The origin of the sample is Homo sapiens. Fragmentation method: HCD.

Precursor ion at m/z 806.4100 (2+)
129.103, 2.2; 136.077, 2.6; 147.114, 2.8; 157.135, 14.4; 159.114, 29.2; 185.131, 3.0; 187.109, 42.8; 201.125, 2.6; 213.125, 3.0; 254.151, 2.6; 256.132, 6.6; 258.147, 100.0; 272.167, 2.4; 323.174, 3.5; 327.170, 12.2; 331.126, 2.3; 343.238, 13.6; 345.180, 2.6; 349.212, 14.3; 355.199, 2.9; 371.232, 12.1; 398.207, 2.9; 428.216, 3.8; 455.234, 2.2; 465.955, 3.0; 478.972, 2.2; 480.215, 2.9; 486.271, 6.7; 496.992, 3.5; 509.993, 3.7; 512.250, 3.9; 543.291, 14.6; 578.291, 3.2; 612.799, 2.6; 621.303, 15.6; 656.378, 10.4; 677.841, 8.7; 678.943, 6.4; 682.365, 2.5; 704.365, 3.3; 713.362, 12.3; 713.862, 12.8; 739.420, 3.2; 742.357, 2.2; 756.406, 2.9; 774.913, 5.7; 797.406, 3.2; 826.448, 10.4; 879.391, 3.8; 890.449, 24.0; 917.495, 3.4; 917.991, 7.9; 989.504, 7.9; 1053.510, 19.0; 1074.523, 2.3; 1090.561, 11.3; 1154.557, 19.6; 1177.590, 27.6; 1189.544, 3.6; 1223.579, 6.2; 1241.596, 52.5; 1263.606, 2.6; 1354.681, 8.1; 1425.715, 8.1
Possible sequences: {"SVAISTYSM(+15.99)LGHTTK": "99%"}
Modifications: oxidation on M9
Bond coverage: 11 of 14
Source protein: General transcription and DNA repair factor IIH helicase/translocase subunit XPB (ERCC3, P19447)
Residues: 404-418
Observed mass: 1610.805 Da
Peaks accounted for: 129.10 [y1-18], 136.08 [imm(Y)], 147.11 [y1], 157.14 [internal AI-28], 159.11 [a2], 185.13 [internal AI], 187.11 [b2], 201.13 [internal IS], 258.15 [b3], 343.24 [a4], 349.21 [y3], 371.23 [b4], 486.27 [y4], 543.29 [y5], 621.30 [y11(2+)], 656.38 [y6], 677.84 [y12(2+)], 704.37 [b7-18], 713.36 [y13(2+)], 713.86 [y13(2+)+i], 739.42 [y7-64], 797.41 [precursor-18(2+)], 826.45 [y8-64], 890.45 [y8], 1053.51 [y9], 1090.56 [y10-64], 1154.56 [y10], 1177.59 [y11-64], 1223.58 [y11-18], 1241.60 [y11], 1263.61 [b12], 1354.68 [y12], 1425.72 [y13]